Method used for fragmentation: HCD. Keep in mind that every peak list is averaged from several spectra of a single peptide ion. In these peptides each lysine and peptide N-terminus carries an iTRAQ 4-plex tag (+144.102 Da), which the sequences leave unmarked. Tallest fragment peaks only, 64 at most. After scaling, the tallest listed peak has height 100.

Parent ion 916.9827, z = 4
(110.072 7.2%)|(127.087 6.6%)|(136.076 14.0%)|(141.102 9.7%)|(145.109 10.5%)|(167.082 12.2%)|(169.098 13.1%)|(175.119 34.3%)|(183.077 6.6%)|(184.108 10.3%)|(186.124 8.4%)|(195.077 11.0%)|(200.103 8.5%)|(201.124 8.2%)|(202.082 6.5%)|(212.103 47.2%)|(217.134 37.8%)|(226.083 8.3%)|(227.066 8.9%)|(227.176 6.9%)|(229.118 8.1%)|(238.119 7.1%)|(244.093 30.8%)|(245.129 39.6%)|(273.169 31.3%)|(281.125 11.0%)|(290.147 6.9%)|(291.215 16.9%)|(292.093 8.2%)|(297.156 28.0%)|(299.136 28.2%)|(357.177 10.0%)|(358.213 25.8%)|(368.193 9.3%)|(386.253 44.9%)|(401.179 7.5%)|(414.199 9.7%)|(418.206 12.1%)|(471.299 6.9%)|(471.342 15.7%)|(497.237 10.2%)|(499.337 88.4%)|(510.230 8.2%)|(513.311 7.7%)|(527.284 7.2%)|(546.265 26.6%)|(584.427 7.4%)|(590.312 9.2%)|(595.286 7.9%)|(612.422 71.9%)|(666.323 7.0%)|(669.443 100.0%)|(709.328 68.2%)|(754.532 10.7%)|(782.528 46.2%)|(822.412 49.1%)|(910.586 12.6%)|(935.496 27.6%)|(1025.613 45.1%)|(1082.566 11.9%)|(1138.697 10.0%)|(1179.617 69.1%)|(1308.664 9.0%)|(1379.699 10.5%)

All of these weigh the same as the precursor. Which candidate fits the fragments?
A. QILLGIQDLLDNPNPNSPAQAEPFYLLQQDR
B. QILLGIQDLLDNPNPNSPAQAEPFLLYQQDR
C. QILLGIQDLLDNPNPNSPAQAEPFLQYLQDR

QILLGIQDLLDNPNPNSPAQAEPFLLYQQDR (B). Matched b and y ions by option: 19 for A, 21 for B and 19 for C.

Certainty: 99%
Peaks accounted for:
136.076	imm(Y)
141.102	PA-28 internal
145.109	intact tag
169.098	PA internal
175.119	y1
184.108	NP-28 internal
200.103	AQ internal
201.124	DL-28 internal
202.082	NS internal
212.103	NP internal
217.134	PF-28 internal
227.176	IL internal
229.118	DL internal
244.093	QD internal
245.129	PF internal
273.169	b1
281.125	PNS-18 internal
290.147	y2
297.156	PAQ internal
299.136	PNS internal
357.177	IQD internal
358.213	PFL internal
368.193	PAQA internal
386.253	b2
401.179	y3-17
414.199	GIQD internal
418.206	y3
471.299	PFLL internal
471.342	a3
497.237	PAQAE internal
499.337	b3
510.230	PNPNS internal
546.265	y4
584.427	a4
590.312	y9^2+
595.286	PNSPAQ internal
612.422	b4
669.443	b5
709.328	y5
754.532	a6
782.528	b6
822.412	y6
910.586	b7
935.496	y7
1025.613	b8
1082.566	y8
1138.697	b9
1179.617	y9
1308.664	y10
1379.699	y11